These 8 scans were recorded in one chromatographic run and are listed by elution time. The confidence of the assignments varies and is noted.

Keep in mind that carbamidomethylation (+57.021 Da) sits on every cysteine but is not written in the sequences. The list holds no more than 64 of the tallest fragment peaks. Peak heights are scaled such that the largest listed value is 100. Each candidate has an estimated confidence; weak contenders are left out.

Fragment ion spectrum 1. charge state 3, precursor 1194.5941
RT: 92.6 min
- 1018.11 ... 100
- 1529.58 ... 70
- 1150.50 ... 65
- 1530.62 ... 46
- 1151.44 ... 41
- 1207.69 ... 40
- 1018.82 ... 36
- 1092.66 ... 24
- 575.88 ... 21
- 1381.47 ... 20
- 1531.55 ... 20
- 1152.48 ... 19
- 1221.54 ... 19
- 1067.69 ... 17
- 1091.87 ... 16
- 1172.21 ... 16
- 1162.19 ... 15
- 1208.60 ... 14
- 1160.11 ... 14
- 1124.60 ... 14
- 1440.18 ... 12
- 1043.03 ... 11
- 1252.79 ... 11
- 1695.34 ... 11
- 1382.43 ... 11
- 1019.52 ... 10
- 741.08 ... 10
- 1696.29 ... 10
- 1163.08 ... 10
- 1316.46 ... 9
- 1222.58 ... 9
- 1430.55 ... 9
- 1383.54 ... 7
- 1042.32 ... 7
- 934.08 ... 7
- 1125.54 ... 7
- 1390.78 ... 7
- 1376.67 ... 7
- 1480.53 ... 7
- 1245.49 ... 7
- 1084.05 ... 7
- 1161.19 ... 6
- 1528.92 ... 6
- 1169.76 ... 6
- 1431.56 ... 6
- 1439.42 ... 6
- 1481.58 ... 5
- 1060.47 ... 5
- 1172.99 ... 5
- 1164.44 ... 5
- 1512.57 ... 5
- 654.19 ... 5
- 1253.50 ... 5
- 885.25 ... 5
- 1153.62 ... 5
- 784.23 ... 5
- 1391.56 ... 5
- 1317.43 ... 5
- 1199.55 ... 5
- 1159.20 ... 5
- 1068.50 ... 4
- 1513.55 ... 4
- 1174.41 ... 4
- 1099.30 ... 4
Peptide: VLDGMTVVHSIELQATDGHDRPLTDCTIVNSGK selected as M+3, doubtful
Annotated peaks:
- 1018.11 ... 100 unassigned
- 1529.58 ... 70 b28-H2O++
- 1150.50 ... 65 unassigned
- 1530.62 ... 46 unassigned
- 1151.44 ... 41 unassigned
- 1207.69 ... 40 y11+
- 1018.82 ... 36 unassigned
- 1092.66 ... 24 unassigned
- 575.88 ... 21 unassigned
- 1381.47 ... 20 unassigned
- 1531.55 ... 20 unassigned
- 1152.48 ... 19 unassigned
- 1221.54 ... 19 unassigned
- 1067.69 ... 17 unassigned
- 1091.87 ... 16 unassigned
- 1172.21 ... 16 unassigned
- 1162.19 ... 15 unassigned
- 1208.60 ... 14 y11+ isotope
- 1160.11 ... 14 unassigned
- 1124.60 ... 14 a11+
- 1440.18 ... 12 unassigned
- 1043.03 ... 11 unassigned
- 1252.79 ... 11 unassigned
- 1695.34 ... 11 unassigned
- 1382.43 ... 11 unassigned
- 1019.52 ... 10 unassigned
- 741.08 ... 10 unassigned
- 1696.29 ... 10 unassigned
- 1163.08 ... 10 unassigned
- 1316.46 ... 9 unassigned
- 1222.58 ... 9 unassigned
- 1430.55 ... 9 unassigned
- 1383.54 ... 7 unassigned
- 1042.32 ... 7 unassigned
- 934.08 ... 7 unassigned
- 1125.54 ... 7 unassigned
- 1390.78 ... 7 unassigned
- 1376.67 ... 7 unassigned
- 1480.53 ... 7 unassigned
- 1245.49 ... 7 unassigned
- 1084.05 ... 7 y20-H2O++
- 1161.19 ... 6 unassigned
- 1528.92 ... 6 unassigned
- 1169.76 ... 6 unassigned
- 1431.56 ... 6 unassigned
- 1439.42 ... 6 unassigned
- 1481.58 ... 5 unassigned
- 1060.47 ... 5 unassigned
- 1172.99 ... 5 unassigned
- 1164.44 ... 5 unassigned
- 1512.57 ... 5 unassigned
- 654.19 ... 5 unassigned
- 1253.50 ... 5 unassigned
- 885.25 ... 5 unassigned
- 1153.62 ... 5 unassigned
- 784.23 ... 5 unassigned
- 1391.56 ... 5 unassigned
- 1317.43 ... 5 unassigned
- 1199.55 ... 5 unassigned
- 1159.20 ... 5 unassigned
- 1068.50 ... 4 unassigned
- 1513.55 ... 4 unassigned
- 1174.41 ... 4 unassigned
- 1099.30 ... 4 unassigned

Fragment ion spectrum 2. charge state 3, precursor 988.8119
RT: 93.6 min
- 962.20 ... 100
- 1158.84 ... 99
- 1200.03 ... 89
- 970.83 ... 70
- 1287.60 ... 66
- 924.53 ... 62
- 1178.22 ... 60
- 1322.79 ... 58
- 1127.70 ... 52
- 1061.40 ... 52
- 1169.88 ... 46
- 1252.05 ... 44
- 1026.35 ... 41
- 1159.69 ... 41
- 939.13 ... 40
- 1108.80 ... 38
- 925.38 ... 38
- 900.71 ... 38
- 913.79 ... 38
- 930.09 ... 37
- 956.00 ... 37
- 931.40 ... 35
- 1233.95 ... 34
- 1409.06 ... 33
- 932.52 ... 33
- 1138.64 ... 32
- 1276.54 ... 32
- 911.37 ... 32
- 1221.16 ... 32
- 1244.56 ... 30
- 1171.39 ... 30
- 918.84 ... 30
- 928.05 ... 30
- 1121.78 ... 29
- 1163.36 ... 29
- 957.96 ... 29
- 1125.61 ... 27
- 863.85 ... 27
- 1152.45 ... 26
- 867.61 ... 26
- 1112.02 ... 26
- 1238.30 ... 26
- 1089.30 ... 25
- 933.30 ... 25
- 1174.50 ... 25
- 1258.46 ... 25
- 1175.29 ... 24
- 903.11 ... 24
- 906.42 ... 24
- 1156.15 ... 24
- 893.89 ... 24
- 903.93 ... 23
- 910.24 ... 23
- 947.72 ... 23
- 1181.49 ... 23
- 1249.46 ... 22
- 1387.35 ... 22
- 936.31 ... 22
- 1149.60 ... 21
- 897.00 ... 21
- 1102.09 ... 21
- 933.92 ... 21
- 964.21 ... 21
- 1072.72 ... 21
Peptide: no peptide assigned

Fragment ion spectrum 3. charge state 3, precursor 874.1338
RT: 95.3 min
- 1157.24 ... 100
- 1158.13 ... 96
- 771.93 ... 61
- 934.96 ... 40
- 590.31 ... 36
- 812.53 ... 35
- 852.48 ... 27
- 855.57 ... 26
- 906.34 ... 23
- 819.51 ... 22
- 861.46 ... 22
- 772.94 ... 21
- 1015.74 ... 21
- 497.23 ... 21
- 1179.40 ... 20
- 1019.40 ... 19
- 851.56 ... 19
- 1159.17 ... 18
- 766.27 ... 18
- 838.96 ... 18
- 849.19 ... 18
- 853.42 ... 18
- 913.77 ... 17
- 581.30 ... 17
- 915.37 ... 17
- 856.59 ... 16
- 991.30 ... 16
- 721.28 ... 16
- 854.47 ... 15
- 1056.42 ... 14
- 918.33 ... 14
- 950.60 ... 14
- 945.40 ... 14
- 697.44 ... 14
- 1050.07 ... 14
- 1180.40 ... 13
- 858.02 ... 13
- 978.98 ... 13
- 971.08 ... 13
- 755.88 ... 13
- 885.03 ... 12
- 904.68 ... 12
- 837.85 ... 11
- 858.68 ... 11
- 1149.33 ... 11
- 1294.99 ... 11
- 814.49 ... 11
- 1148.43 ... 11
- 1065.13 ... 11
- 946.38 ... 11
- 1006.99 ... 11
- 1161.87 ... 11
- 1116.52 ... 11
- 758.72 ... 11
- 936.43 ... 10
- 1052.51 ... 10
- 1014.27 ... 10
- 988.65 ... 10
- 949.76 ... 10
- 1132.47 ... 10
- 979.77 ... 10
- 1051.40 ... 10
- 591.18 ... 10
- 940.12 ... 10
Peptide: LAYVAAGDLAPINAFIGGLAAQEVM(+15.99)K selected as M+1, doubtful
Annotated peaks:
- 1157.24 ... 100 unassigned
- 1158.13 ... 96 unassigned
- 771.93 ... 61 unassigned
- 934.96 ... 40 unassigned
- 590.31 ... 36 unassigned
- 812.53 ... 35 unassigned
- 852.48 ... 27 unassigned
- 855.57 ... 26 unassigned
- 906.34 ... 23 unassigned
- 819.51 ... 22 unassigned
- 861.46 ... 22 unassigned
- 772.94 ... 21 unassigned
- 1015.74 ... 21 unassigned
- 497.23 ... 21 unassigned
- 1179.40 ... 20 unassigned
- 1019.40 ... 19 y10+
- 851.56 ... 19 unassigned
- 1159.17 ... 18 unassigned
- 766.27 ... 18 unassigned
- 838.96 ... 18 unassigned
- 849.19 ... 18 unassigned
- 853.42 ... 18 unassigned
- 913.77 ... 17 unassigned
- 581.30 ... 17 unassigned
- 915.37 ... 17 unassigned
- 856.59 ... 16 unassigned
- 991.30 ... 16 unassigned
- 721.28 ... 16 y6+
- 854.47 ... 15 unassigned
- 1056.42 ... 14 unassigned
- 918.33 ... 14 unassigned
- 950.60 ... 14 unassigned
- 945.40 ... 14 b10+ or y9-NH3+
- 697.44 ... 14 unassigned
- 1050.07 ... 14 unassigned
- 1180.40 ... 13 unassigned
- 858.02 ... 13 b18++
- 978.98 ... 13 unassigned
- 971.08 ... 13 unassigned
- 755.88 ... 13 unassigned
- 885.03 ... 12 unassigned
- 904.68 ... 12 unassigned
- 837.85 ... 11 unassigned
- 858.68 ... 11 unassigned
- 1149.33 ... 11 unassigned
- 1294.99 ... 11 unassigned
- 814.49 ... 11 unassigned
- 1148.43 ... 11 unassigned
- 1065.13 ... 11 unassigned
- 946.38 ... 11 unassigned
- 1006.99 ... 11 unassigned
- 1161.87 ... 11 unassigned
- 1116.52 ... 11 unassigned
- 758.72 ... 11 unassigned
- 936.43 ... 10 unassigned
- 1052.51 ... 10 unassigned
- 1014.27 ... 10 unassigned
- 988.65 ... 10 unassigned
- 949.76 ... 10 unassigned
- 1132.47 ... 10 y11+
- 979.77 ... 10 unassigned
- 1051.40 ... 10 unassigned
- 591.18 ... 10 unassigned
- 940.12 ... 10 unassigned

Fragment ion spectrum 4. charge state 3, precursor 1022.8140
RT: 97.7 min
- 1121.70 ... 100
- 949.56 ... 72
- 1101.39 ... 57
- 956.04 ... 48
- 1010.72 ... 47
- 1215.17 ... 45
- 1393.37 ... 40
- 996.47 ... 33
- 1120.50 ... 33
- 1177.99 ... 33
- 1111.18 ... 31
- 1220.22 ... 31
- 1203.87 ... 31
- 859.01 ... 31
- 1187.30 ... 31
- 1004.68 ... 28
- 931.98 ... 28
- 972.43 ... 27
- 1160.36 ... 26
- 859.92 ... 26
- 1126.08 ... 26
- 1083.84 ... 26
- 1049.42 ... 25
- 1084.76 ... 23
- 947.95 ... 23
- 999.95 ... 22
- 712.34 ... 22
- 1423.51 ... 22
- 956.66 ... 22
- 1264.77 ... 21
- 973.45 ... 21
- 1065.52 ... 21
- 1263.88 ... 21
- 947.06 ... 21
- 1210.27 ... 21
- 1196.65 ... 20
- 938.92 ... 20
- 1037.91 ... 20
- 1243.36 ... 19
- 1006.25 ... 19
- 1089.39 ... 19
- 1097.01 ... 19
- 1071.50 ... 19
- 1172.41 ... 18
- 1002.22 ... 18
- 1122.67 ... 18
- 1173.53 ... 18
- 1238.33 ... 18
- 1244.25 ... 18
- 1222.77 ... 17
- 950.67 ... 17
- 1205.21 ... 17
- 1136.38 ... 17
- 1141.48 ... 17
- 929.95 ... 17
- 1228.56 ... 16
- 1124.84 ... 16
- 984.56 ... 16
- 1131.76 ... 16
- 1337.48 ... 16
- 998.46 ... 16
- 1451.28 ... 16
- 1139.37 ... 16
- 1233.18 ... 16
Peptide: N(+0.98)EELDAMM(+15.99)KEASGPINFTVFLTMFGEK, tentative / N(+0.98)EELDAM(+15.99)MKEASGPINFTVFLTMFGEK, doubtful
The peaks do not settle the modification site.
Annotated peaks, assuming the first:
- 1121.70 ... 100 b20++
- 949.56 ... 72 unassigned
- 1101.39 ... 57 unassigned
- 956.04 ... 48 unassigned
- 1010.72 ... 47 unassigned
- 1215.17 ... 45 unassigned
- 1393.37 ... 40 unassigned
- 996.47 ... 33 unassigned
- 1120.50 ... 33 unassigned
- 1177.99 ... 33 b21++
- 1111.18 ... 31 unassigned
- 1220.22 ... 31 unassigned
- 1203.87 ... 31 unassigned
- 859.01 ... 31 unassigned
- 1187.30 ... 31 unassigned
- 1004.68 ... 28 unassigned
- 931.98 ... 28 unassigned
- 972.43 ... 27 y8+
- 1160.36 ... 26 unassigned
- 859.92 ... 26 unassigned
- 1126.08 ... 26 unassigned
- 1083.84 ... 26 unassigned
- 1049.42 ... 25 unassigned
- 1084.76 ... 23 unassigned
- 947.95 ... 23 b17++
- 999.95 ... 22 unassigned
- 712.34 ... 22 y6+ or b13++
- 1423.51 ... 22 b13+
- 956.66 ... 22 unassigned
- 1264.77 ... 21 unassigned
- 973.45 ... 21 unassigned
- 1065.52 ... 21 unassigned
- 1263.88 ... 21 unassigned
- 947.06 ... 21 unassigned
- 1210.27 ... 21 unassigned
- 1196.65 ... 20 unassigned
- 938.92 ... 20 unassigned
- 1037.91 ... 20 unassigned
- 1243.36 ... 19 unassigned
- 1006.25 ... 19 unassigned
- 1089.39 ... 19 unassigned
- 1097.01 ... 19 unassigned
- 1071.50 ... 19 y9+
- 1172.41 ... 18 y10+
- 1002.22 ... 18 unassigned
- 1122.67 ... 18 unassigned
- 1173.53 ... 18 unassigned
- 1238.33 ... 18 unassigned
- 1244.25 ... 18 unassigned
- 1222.77 ... 17 unassigned
- 950.67 ... 17 unassigned
- 1205.21 ... 17 unassigned
- 1136.38 ... 17 unassigned
- 1141.48 ... 17 unassigned
- 929.95 ... 17 y17++
- 1228.56 ... 16 b22++
- 1124.84 ... 16 unassigned
- 984.56 ... 16 unassigned
- 1131.76 ... 16 unassigned
- 1337.48 ... 16 unassigned
- 998.46 ... 16 b18++
- 1451.28 ... 16 unassigned
- 1139.37 ... 16 unassigned
- 1233.18 ... 16 y22++

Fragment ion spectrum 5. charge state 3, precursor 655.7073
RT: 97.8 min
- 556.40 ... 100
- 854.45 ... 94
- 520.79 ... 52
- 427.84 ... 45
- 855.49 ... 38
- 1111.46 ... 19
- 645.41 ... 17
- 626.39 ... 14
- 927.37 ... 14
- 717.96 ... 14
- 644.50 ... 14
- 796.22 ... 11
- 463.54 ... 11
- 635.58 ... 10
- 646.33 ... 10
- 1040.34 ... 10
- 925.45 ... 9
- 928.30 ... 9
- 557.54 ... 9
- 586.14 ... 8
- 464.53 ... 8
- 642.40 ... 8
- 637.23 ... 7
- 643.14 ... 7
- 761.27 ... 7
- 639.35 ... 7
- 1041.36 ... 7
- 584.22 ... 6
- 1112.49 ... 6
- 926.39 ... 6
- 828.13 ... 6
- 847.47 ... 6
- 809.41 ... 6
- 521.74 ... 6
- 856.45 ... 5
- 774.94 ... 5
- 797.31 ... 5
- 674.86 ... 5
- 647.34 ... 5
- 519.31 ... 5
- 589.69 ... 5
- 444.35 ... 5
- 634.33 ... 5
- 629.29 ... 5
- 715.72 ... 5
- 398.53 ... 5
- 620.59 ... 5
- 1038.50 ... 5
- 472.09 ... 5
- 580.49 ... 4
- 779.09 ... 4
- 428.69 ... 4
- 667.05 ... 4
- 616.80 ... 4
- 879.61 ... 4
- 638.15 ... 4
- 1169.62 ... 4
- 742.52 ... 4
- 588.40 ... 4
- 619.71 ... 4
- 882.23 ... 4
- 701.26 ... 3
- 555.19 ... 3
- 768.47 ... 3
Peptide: IN(+0.98)QDPQVMLAPLISIALK, tentative / INQ(+0.98)DPQVMLAPLISIALK, doubtful
The peaks do not settle the modification site.
Annotated peaks, assuming the first:
- 556.40 ... 100 b10++
- 854.45 ... 94 y8+
- 520.79 ... 52 b9++
- 427.84 ... 45 y8++
- 855.49 ... 38 y8+ isotope
- 1111.46 ... 19 b10+
- 645.41 ... 17 unassigned
- 626.39 ... 14 unassigned
- 927.37 ... 14 b8+
- 717.96 ... 14 b13++
- 644.50 ... 14 y6+
- 796.22 ... 11 b7+
- 463.54 ... 11 y9++
- 635.58 ... 10 unassigned
- 646.33 ... 10 unassigned
- 1040.34 ... 10 b9+
- 925.45 ... 9 y9+
- 928.30 ... 9 b8+ isotope
- 557.54 ... 9 unassigned
- 586.14 ... 8 unassigned
- 464.53 ... 8 unassigned
- 642.40 ... 8 unassigned
- 637.23 ... 7 unassigned
- 643.14 ... 7 unassigned
- 761.27 ... 7 unassigned
- 639.35 ... 7 unassigned
- 1041.36 ... 7 b9+ isotope
- 584.22 ... 6 unassigned
- 1112.49 ... 6 b10+ isotope
- 926.39 ... 6 unassigned
- 828.13 ... 6 unassigned
- 847.47 ... 6 unassigned
- 809.41 ... 6 unassigned
- 521.74 ... 6 unassigned
- 856.45 ... 5 unassigned
- 774.94 ... 5 unassigned
- 797.31 ... 5 b7+ isotope
- 674.86 ... 5 unassigned
- 647.34 ... 5 unassigned
- 519.31 ... 5 unassigned
- 589.69 ... 5 unassigned
- 444.35 ... 5 y4+
- 634.33 ... 5 unassigned
- 629.29 ... 5 unassigned
- 715.72 ... 5 unassigned
- 398.53 ... 5 unassigned
- 620.59 ... 5 unassigned
- 1038.50 ... 5 y10+
- 472.09 ... 5 b4+
- 580.49 ... 4 unassigned
- 779.09 ... 4 unassigned
- 428.69 ... 4 unassigned
- 667.05 ... 4 unassigned
- 616.80 ... 4 unassigned
- 879.61 ... 4 unassigned
- 638.15 ... 4 unassigned
- 1169.62 ... 4 y11+
- 742.52 ... 4 unassigned
- 588.40 ... 4 unassigned
- 619.71 ... 4 unassigned
- 882.23 ... 4 unassigned
- 701.26 ... 3 unassigned
- 555.19 ... 3 unassigned
- 768.47 ... 3 unassigned

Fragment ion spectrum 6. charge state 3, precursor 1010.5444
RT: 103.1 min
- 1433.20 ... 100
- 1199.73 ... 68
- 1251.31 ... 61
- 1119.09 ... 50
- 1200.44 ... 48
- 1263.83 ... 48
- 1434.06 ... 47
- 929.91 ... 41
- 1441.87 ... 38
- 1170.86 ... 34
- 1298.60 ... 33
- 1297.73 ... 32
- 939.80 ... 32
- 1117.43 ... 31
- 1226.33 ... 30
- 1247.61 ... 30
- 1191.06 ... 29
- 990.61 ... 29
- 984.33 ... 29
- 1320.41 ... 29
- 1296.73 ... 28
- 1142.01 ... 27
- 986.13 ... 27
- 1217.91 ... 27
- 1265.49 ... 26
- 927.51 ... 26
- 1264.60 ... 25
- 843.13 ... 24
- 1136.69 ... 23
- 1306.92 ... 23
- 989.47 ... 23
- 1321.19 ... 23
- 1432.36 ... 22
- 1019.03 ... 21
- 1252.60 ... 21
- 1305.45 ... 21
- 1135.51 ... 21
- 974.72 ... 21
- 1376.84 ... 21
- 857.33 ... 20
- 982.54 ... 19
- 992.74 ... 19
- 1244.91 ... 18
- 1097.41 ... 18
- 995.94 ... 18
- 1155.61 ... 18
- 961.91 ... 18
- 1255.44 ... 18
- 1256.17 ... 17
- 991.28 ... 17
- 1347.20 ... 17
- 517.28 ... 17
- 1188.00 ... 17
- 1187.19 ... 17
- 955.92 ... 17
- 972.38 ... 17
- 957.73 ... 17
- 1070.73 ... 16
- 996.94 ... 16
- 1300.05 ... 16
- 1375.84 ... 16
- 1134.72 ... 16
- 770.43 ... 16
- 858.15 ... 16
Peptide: ELFLKEEISLLEDLNQVIENRLENK selected as M+1, tentative
Annotated peaks:
- 1433.20 ... 100 unassigned
- 1199.73 ... 68 y20++
- 1251.31 ... 61 unassigned
- 1119.09 ... 50 unassigned
- 1200.44 ... 48 unassigned
- 1263.83 ... 48 y21++ or b21++
- 1434.06 ... 47 unassigned
- 929.91 ... 41 y23+++
- 1441.87 ... 38 b24++
- 1170.86 ... 34 unassigned
- 1298.60 ... 33 unassigned
- 1297.73 ... 32 b11-H2O+
- 939.80 ... 32 unassigned
- 1117.43 ... 31 unassigned
- 1226.33 ... 30 unassigned
- 1247.61 ... 30 unassigned
- 1191.06 ... 29 unassigned
- 990.61 ... 29 unassigned
- 984.33 ... 29 unassigned
- 1320.41 ... 29 y22++ or b22++
- 1296.73 ... 28 unassigned
- 1142.01 ... 27 unassigned
- 986.13 ... 27 unassigned
- 1217.91 ... 27 unassigned
- 1265.49 ... 26 unassigned
- 927.51 ... 26 unassigned
- 1264.60 ... 25 unassigned
- 843.13 ... 24 y21+++ or b21+++
- 1136.69 ... 23 unassigned
- 1306.92 ... 23 unassigned
- 989.47 ... 23 unassigned
- 1321.19 ... 23 unassigned
- 1432.36 ... 22 unassigned
- 1019.03 ... 21 unassigned
- 1252.60 ... 21 unassigned
- 1305.45 ... 21 unassigned
- 1135.51 ... 21 y19++
- 974.72 ... 21 unassigned
- 1376.84 ... 21 unassigned
- 857.33 ... 20 y14++
- 982.54 ... 19 unassigned
- 992.74 ... 19 unassigned
- 1244.91 ... 18 unassigned
- 1097.41 ... 18 unassigned
- 995.94 ... 18 unassigned
- 1155.61 ... 18 unassigned
- 961.91 ... 18 unassigned
- 1255.44 ... 18 unassigned
- 1256.17 ... 17 unassigned
- 991.28 ... 17 unassigned
- 1347.20 ... 17 unassigned
- 517.28 ... 17 unassigned
- 1188.00 ... 17 unassigned
- 1187.19 ... 17 unassigned
- 955.92 ... 17 unassigned
- 972.38 ... 17 unassigned
- 957.73 ... 17 unassigned
- 1070.73 ... 16 y18++
- 996.94 ... 16 unassigned
- 1300.05 ... 16 unassigned
- 1375.84 ... 16 b23-H2O++
- 1134.72 ... 16 unassigned
- 770.43 ... 16 unassigned
- 858.15 ... 16 unassigned

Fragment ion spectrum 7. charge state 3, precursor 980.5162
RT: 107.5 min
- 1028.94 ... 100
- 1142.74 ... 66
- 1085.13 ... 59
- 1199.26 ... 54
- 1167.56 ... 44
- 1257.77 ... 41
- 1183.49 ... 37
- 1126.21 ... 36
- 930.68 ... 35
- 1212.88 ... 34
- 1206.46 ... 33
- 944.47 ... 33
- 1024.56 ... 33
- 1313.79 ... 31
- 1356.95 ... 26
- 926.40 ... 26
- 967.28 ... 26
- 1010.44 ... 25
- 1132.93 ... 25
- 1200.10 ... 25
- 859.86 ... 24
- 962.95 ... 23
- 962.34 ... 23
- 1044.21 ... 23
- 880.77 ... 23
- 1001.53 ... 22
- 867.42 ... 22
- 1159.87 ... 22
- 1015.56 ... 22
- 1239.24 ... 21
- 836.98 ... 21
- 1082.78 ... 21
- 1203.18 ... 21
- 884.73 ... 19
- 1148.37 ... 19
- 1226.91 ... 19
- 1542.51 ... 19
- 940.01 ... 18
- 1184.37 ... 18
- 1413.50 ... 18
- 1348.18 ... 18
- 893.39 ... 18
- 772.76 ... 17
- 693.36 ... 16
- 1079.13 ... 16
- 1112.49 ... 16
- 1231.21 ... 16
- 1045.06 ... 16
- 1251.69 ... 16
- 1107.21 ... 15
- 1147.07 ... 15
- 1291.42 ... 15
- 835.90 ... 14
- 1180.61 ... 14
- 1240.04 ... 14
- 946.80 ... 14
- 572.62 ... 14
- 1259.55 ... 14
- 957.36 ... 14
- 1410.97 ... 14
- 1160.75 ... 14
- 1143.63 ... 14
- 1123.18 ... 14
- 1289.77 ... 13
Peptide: no peptide assigned

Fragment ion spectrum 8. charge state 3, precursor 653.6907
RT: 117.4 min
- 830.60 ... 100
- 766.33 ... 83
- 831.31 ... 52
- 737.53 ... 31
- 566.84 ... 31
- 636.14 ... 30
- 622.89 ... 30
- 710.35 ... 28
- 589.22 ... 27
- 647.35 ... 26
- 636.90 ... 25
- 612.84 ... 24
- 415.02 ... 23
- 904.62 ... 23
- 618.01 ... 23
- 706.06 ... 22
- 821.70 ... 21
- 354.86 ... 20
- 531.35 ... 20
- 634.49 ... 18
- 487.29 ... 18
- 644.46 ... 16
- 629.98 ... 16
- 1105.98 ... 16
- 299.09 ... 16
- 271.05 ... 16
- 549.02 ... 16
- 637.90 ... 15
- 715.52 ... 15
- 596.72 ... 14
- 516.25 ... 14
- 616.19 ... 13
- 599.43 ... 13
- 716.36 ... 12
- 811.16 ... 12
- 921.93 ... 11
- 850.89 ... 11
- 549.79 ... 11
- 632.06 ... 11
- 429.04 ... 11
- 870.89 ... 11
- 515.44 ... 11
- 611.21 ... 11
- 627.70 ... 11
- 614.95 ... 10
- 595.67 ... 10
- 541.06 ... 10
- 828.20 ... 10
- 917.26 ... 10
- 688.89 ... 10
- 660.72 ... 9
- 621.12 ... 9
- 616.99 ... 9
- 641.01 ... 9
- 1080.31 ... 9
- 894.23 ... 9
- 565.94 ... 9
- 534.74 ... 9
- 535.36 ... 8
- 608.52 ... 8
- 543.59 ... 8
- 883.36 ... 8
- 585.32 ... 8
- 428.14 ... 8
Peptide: IGQQIEMEM(+15.99)KAAPVIKR selected as M+1, tentative / IGQQIEM(+15.99)EMKAAPVIKR selected as M+1, tentative
The peaks do not settle the modification site.
Annotated peaks, assuming the first:
- 830.60 ... 100 y14++
- 766.33 ... 83 y13++
- 831.31 ... 52 unassigned
- 737.53 ... 31 y7-NH3+
- 566.84 ... 31 unassigned
- 636.14 ... 30 unassigned
- 622.89 ... 30 unassigned
- 710.35 ... 28 unassigned
- 589.22 ... 27 unassigned
- 647.35 ... 26 unassigned
- 636.90 ... 25 unassigned
- 612.84 ... 24 unassigned
- 415.02 ... 23 unassigned
- 904.62 ... 23 unassigned
- 618.01 ... 23 unassigned
- 706.06 ... 22 unassigned
- 821.70 ... 21 unassigned
- 354.86 ... 20 unassigned
- 531.35 ... 20 unassigned
- 634.49 ... 18 unassigned
- 487.29 ... 18 unassigned
- 644.46 ... 16 unassigned
- 629.98 ... 16 unassigned
- 1105.98 ... 16 unassigned
- 299.09 ... 16 b3+
- 271.05 ... 16 unassigned
- 549.02 ... 16 unassigned
- 637.90 ... 15 unassigned
- 715.52 ... 15 unassigned
- 596.72 ... 14 unassigned
- 516.25 ... 14 unassigned
- 616.19 ... 13 unassigned
- 599.43 ... 13 unassigned
- 716.36 ... 12 unassigned
- 811.16 ... 12 unassigned
- 921.93 ... 11 unassigned
- 850.89 ... 11 unassigned
- 549.79 ... 11 unassigned
- 632.06 ... 11 unassigned
- 429.04 ... 11 unassigned
- 870.89 ... 11 unassigned
- 515.44 ... 11 y4+ or y9++
- 611.21 ... 11 unassigned
- 627.70 ... 11 unassigned
- 614.95 ... 10 unassigned
- 595.67 ... 10 unassigned
- 541.06 ... 10 unassigned
- 828.20 ... 10 unassigned
- 917.26 ... 10 unassigned
- 688.89 ... 10 unassigned
- 660.72 ... 9 unassigned
- 621.12 ... 9 unassigned
- 616.99 ... 9 unassigned
- 641.01 ... 9 unassigned
- 1080.31 ... 9 unassigned
- 894.23 ... 9 unassigned
- 565.94 ... 9 unassigned
- 534.74 ... 9 unassigned
- 535.36 ... 8 unassigned
- 608.52 ... 8 unassigned
- 543.59 ... 8 unassigned
- 883.36 ... 8 b16-H2O++
- 585.32 ... 8 unassigned
- 428.14 ... 8 unassigned

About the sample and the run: The peptides result from digestion with trypsin. MS2 fragmentation method: CID. Fragment masses are of low resolution, good to about 0.5 m/z.